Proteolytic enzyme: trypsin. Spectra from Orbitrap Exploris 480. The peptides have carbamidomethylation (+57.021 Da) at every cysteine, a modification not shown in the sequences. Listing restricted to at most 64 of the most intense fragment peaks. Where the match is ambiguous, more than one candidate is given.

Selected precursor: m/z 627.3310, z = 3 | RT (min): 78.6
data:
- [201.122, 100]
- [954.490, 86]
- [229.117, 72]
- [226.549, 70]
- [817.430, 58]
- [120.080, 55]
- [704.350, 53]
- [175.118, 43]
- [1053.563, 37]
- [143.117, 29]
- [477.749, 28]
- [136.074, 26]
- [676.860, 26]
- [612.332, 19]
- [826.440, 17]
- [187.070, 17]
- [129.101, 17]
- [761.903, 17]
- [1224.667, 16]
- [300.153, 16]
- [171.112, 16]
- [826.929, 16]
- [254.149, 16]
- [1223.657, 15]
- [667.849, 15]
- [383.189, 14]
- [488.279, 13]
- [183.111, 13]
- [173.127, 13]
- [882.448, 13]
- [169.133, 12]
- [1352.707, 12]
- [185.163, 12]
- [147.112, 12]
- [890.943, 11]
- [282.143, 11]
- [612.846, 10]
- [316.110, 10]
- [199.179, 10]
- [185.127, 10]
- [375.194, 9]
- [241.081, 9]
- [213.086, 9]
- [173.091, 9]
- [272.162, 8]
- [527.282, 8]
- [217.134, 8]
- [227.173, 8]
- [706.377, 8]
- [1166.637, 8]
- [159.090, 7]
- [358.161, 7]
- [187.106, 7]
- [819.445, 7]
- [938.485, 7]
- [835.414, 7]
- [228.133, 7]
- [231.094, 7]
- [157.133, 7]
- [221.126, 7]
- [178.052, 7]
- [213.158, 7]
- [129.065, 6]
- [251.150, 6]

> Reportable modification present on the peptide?
Modifications to report: none.

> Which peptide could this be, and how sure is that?
VEEGIEGLVHISELAER
Match confidence: 0.99

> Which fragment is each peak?
143.12	GI-CO internal
157.13	LA-CO internal
171.11	GI internal
175.12	y1
185.13	LA internal
185.16	LV-CO internal
187.07	EG internal
201.12	a2
213.16	LV internal
229.12	b2
251.15	HI internal
300.15	y5-H2O^2+
316.11	EEG internal
358.16	b3
375.19	y3
477.75	y8^2+
488.28	y4
527.28	y9^2+
612.33	y11^2+
667.85	y12-H2O^2+
676.86	y12^2+
704.35	y6
761.90	y14^2+
817.43	y7
826.44	y15^2+
882.45	y16-NH3^2+
890.94	y16^2+
954.49	y8
1053.56	y9
1166.64	y10
1223.66	y11
1224.67	y11 13C
1352.71	y12

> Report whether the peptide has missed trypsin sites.
No site was missed.

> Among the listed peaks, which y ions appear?
y1, y3, y4, y6, y7, y8, y9, y10, y11, y12, y14, y15 and y16.

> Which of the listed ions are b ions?
b2 and b3.